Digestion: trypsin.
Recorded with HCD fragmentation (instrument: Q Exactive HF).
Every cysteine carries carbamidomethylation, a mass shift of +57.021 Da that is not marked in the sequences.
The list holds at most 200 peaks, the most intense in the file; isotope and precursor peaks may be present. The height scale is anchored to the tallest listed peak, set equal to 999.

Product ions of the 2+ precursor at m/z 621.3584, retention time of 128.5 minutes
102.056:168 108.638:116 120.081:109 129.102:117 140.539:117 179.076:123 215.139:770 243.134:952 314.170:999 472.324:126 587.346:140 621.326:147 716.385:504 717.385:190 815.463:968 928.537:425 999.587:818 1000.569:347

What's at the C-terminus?
Arginine (R).

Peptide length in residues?
It contains 11 residues.

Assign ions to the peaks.
472.324 y(4); 587.346 y(5); 716.385 y(6); 815.463 y(7); 928.537 y(8); 999.587 y(9); 243.134 b(2); 314.170 b(3); 215.139 a(2); 102.056 immonium E; 717.385 y(6) 13C

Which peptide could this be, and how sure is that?
LEALVEDLIAR - firm

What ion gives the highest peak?
The peak at m/z 314.170 is the ion b(3), which here means the first 3 residues (LEA), charge 1+.

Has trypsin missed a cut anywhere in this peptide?
None.